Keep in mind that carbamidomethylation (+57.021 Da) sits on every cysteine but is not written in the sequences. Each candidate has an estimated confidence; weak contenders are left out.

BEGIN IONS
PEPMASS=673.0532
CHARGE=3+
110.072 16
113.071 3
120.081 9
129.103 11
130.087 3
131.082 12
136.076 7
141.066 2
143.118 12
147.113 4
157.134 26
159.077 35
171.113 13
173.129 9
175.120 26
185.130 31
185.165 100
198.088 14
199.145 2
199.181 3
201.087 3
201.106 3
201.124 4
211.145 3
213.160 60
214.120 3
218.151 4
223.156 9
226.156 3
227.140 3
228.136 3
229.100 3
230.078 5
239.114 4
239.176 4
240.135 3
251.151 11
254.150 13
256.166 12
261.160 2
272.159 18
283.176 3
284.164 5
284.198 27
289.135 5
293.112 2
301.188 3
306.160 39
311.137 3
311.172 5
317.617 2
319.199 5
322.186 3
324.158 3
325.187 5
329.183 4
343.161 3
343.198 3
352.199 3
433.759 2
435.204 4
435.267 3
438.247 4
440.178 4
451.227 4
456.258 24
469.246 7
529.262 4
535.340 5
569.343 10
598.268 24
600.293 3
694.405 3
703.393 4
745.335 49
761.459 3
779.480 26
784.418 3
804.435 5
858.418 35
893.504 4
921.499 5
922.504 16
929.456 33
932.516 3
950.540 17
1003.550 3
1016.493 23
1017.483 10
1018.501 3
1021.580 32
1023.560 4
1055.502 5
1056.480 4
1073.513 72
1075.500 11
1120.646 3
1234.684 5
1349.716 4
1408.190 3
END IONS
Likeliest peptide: VIALASLDNVAGNPLLHTAK, 99%
PTMs: none | Matched intensity: 38% | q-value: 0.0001 | Protein match: Calcium-transporting ATPase (nca-1, Q1K909) | Residues: 549-568 | Precursor neutral mass: 2016.138 Da | Stretches of unproven order: V1-I2, L4-L7, G12-N13, P14-L15
Identified fragments:
110.07,H immonium
129.10,y1-H2O+
130.09,y1-NH3+
147.11,y1+
185.17,a2+
201.12,y2-NH3+
213.16,b2+
218.15,y2+
228.14,internal-VAG
254.15,internal-LAS-H2O
256.17,internal-ALA
272.16,internal-LAS
284.20,b3+
301.19,y3-H2O+
319.20,y3+
325.19,internal-NPL
343.16,internal-LDN
343.20,internal-ALAS
352.20,internal-LHT
438.25,y4-H2O+
456.26,y4+
569.34,y5+
761.46,y7-H2O+
779.48,y7+
950.54,y9+
1021.58,y10+
1120.65,y11+
1234.68,y12+
1349.72,y13+

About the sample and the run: The sample is from Neurospora crassa. Experimental condition: strain: FGSC 2489; genotype: wild type; medium: Vogel's salts, pre-grown on 2% sucrose; treatment: cellobiose; dose: 0.5%; time: 2 minute. Proteins were cut into peptides with trypsin. Measurements were performed with Q Exactive as the instrument.